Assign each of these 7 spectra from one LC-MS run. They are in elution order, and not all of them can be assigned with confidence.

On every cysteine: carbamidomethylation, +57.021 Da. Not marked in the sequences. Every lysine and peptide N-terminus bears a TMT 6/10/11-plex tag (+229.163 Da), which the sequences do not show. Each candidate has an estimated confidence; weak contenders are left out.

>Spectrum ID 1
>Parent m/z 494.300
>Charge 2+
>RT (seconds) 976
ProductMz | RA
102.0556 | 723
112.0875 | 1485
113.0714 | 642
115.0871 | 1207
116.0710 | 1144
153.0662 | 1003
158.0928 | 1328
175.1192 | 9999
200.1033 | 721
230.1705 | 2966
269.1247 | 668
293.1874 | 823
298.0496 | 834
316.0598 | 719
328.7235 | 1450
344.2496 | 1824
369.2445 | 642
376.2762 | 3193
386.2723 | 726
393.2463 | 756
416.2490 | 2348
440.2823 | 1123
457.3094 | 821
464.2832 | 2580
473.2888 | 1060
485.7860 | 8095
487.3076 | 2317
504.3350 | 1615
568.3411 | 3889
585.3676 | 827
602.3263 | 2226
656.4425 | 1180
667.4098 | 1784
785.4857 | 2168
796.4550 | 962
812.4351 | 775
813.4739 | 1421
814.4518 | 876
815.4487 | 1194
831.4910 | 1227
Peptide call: unknown

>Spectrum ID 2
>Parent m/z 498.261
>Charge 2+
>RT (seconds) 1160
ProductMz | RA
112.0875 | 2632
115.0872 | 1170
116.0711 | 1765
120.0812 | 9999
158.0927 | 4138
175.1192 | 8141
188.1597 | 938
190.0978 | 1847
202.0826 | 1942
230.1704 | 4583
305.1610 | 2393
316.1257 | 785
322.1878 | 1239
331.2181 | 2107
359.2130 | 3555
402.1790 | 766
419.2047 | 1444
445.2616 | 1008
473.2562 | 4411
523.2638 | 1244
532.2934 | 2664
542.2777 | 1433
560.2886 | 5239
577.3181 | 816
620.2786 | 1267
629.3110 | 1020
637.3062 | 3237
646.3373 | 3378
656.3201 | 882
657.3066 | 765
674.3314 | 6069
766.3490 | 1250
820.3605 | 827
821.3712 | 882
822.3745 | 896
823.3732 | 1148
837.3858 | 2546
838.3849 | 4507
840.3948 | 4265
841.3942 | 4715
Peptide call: unidentified

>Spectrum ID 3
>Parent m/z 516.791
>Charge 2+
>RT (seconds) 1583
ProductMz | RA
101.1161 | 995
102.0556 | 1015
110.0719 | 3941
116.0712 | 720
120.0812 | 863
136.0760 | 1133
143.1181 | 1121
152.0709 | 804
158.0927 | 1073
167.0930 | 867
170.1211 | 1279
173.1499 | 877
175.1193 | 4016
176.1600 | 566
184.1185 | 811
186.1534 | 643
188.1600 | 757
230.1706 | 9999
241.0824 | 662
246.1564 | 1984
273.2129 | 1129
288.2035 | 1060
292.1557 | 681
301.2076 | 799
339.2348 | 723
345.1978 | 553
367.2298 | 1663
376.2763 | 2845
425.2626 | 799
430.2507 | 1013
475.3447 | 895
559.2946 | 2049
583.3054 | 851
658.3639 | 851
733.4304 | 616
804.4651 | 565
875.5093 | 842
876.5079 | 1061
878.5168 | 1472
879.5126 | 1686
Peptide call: no reliable match

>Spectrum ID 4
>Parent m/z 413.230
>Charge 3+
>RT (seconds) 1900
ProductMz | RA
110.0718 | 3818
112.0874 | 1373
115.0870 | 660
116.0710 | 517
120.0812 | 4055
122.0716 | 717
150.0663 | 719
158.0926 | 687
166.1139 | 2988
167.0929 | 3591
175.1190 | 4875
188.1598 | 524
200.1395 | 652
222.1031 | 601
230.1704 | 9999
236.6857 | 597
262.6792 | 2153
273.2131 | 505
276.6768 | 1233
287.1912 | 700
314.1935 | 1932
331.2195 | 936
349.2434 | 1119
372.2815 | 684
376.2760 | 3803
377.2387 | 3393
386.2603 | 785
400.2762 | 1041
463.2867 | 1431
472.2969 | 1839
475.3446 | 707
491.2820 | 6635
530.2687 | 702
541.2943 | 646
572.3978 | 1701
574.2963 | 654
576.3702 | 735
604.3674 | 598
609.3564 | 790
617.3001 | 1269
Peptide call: no reliable match

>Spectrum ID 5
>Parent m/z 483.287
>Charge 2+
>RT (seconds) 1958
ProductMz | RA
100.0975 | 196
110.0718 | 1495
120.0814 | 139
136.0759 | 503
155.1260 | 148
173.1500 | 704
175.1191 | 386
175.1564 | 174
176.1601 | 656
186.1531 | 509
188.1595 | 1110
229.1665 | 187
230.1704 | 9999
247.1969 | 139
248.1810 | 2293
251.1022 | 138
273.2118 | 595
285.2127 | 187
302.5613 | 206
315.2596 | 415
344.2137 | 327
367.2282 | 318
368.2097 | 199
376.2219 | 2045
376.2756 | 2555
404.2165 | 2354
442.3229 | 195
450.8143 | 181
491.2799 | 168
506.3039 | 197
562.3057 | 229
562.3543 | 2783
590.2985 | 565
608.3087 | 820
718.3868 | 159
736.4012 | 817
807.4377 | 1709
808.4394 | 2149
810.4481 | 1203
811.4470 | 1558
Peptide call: unidentified

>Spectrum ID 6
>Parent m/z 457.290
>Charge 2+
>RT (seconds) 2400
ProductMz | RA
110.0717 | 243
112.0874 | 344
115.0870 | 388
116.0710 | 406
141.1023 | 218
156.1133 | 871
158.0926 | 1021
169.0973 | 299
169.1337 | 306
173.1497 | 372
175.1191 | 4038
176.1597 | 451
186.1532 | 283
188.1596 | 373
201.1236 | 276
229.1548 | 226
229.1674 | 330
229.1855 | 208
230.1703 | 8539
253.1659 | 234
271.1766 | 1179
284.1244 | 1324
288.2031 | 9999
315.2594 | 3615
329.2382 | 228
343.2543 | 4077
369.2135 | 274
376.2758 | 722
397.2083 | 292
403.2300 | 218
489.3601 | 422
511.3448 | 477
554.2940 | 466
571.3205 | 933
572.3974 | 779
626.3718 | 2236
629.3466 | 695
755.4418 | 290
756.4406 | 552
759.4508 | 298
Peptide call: unassigned

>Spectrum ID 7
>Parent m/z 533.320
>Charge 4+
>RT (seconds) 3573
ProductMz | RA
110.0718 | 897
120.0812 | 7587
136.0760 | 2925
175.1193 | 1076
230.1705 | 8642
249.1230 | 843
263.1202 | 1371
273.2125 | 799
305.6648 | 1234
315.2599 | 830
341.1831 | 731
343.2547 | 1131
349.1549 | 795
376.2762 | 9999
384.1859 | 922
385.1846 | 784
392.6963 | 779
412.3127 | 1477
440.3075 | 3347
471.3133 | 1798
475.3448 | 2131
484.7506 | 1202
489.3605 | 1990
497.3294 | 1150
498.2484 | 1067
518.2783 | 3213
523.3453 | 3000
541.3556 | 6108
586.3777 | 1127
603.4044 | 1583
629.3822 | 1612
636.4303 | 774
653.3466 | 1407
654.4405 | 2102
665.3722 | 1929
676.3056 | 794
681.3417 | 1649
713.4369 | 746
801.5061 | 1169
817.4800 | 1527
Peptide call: no reliable match

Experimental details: Source species: Mus musculus. Sample details: material: skeletal muscle. The digest was prepared with trypsin. Instrument for these spectra: Q Exactive HF.